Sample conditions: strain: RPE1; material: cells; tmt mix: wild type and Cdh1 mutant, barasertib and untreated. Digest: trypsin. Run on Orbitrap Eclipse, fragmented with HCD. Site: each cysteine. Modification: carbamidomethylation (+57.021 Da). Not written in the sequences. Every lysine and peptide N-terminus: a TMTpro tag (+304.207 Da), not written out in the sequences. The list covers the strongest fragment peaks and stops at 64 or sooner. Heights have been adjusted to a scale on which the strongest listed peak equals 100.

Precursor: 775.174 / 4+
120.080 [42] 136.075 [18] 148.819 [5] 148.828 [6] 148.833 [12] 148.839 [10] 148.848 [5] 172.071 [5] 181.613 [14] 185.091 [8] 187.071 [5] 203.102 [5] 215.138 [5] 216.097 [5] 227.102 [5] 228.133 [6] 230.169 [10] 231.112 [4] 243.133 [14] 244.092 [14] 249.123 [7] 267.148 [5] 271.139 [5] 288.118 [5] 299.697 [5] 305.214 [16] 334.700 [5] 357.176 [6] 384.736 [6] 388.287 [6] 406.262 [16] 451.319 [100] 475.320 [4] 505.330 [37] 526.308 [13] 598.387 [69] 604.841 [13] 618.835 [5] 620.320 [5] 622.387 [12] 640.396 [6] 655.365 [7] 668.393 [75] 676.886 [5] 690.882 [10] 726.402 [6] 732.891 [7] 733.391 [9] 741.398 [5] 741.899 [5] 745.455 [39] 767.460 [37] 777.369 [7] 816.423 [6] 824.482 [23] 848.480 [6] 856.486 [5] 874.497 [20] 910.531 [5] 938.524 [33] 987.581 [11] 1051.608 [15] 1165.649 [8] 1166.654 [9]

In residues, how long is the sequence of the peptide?
Residues: 22.

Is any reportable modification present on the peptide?
None to report.

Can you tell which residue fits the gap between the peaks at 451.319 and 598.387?
That is a gap of 147.068, so it matches phenylalanine (F) (residue mass 147.068).

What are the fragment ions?
ion	m/z
y1	451.32
b3	668.39
y2	598.39
imm. F	120.08
y3	745.46
b4	767.46
b2	505.33
b6	938.52
b5	824.48
y4	874.50
imm. Y	136.08
cleaved tag	305.21
b1	406.26
b7	1051.61
LE internal	243.13
DQ internal	244.09
y5	987.58
b8 isotope	1166.65
b8	1165.65
TT-H2O internal	185.09
a3	640.40
NL internal	228.13
DQL internal	357.18
TT internal	203.10
y2^2	299.70
AD internal	187.07
GN internal	172.07
VGN internal	271.14
a6	910.53
y4-H2O	856.49
TAD internal	288.12
SQ internal	216.10
LE-CO internal	215.14

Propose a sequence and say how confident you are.
TVYVGNLNSQTTTADQLLEFFK (0.99)

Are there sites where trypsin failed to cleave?
Count: 0.

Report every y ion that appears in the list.
y1, y2, y3, y4 and y5.

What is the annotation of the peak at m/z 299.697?
At m/z 299.697: y2^2, corresponding to the last 2 residues (FK), charge 2+.